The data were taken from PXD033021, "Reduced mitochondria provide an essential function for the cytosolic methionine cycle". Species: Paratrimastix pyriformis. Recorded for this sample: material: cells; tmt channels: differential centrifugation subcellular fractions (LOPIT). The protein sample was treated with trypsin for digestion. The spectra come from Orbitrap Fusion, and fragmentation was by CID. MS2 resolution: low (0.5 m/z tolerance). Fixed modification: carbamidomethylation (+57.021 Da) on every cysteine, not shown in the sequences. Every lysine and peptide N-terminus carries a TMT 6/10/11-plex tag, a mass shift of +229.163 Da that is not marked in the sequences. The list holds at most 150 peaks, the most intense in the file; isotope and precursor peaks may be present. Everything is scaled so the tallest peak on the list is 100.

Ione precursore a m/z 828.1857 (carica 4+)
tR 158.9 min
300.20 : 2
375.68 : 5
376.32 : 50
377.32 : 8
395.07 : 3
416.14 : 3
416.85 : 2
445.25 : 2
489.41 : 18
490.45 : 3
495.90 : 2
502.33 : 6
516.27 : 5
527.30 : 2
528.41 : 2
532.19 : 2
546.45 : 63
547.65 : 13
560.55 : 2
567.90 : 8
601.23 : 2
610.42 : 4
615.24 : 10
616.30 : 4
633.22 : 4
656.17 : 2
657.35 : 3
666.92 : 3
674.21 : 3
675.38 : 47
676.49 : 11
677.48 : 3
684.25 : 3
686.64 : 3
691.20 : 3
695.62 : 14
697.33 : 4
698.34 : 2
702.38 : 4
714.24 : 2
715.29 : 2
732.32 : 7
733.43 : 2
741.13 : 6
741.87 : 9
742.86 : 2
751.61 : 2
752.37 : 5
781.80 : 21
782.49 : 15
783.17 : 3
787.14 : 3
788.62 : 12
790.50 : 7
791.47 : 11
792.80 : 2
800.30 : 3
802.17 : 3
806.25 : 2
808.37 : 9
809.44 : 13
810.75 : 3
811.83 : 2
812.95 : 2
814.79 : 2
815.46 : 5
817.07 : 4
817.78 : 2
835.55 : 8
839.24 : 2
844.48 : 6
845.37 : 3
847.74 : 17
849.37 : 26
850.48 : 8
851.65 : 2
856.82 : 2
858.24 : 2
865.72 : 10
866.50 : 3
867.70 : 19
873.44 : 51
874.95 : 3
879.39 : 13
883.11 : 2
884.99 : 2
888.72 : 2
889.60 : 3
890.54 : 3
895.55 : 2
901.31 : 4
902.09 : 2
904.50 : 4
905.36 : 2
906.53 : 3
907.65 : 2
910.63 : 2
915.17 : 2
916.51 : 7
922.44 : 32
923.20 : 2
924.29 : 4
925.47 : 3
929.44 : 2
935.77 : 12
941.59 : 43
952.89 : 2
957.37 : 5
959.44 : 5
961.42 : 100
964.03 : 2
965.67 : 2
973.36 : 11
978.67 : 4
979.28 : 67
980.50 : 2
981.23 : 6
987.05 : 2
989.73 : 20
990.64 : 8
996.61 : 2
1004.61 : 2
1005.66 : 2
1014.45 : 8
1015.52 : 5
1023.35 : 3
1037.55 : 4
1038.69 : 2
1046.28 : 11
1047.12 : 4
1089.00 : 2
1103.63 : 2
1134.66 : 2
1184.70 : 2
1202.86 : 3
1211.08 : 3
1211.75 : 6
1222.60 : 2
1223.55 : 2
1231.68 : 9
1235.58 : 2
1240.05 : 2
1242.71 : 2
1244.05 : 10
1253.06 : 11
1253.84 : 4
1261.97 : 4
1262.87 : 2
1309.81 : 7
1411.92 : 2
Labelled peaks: y(1) +K 376.32, y(2) +L 489.41, y(3) +G 546.45, y(4) +E 675.38, y(5) +I 788.62, y(6) +T 889.60, y(11)^2 695.62, y(14)^2 +LNL 865.72, b(3) +SGA 445.25, b(4) +A 516.27, b(5) +V 615.24, b(6) +S 702.38, b(7) +M[+15.9949] 849.37, b(10) +PGM 1134.66, b(10)^2 567.90, b(15)^2 847.74, b(17)^2 +NL 961.42, b(18)^2 +G 989.73, b(19)^2 +L 1046.28, y(1) iso1 377.32, y(2) iso1 490.45, b(5) iso1 616.30, y(4) iso1 676.49, b(7) iso1 850.48
First choice: SGAAVSM[+15.9949]PGMMDTVLNLGLNDTTIEGLK [leaning]; alternatively SGAAVSMPGM[+15.9949]MDTVLNLGLNDTTIEGLK [doubtful]
Source protein: Pyruvate, phosphate dikinase (PPDK, A0SNX6) | Organism: Paratrimastix pyriformis | Neutral mass: 3308.714 Da